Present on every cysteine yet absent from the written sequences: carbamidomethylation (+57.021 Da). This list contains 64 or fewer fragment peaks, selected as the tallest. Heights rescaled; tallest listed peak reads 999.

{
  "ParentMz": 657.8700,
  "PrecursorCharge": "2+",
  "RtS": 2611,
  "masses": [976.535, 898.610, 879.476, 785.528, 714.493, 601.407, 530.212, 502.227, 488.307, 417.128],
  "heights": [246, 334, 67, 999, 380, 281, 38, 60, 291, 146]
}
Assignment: GDDEIAILSLLR, fairly confident
Modified residues: none
Elemental formula: C57H99N15O20
Precursor mass error: +4.8 ppm
Bonds covered: 4 of 11
Source protein: Shewanella-like protein phosphatase 1 (SLP1, Q8L774)
Protein's organism: Arabidopsis thaliana
Precursor neutral mass: 1313.725 Da
Order not fixed by the main ion series: G1-E4, L8-R12
Fragment matches:
601.407: y5
714.493: y6
785.528: y7
898.610: y8
417.128: b4
530.212: b5

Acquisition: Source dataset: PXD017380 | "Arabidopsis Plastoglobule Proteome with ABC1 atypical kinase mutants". Sample: Arabidopsis thaliana. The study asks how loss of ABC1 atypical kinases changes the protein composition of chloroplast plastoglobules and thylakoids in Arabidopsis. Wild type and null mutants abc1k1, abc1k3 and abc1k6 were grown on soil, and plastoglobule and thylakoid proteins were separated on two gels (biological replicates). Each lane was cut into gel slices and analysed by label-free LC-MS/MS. The sample: strain: Col-0; time: 2.5 weeks growth; medium: soil, 16 hour photoperiod. The sample was digested using trypsin. Instrument: Q Exactive.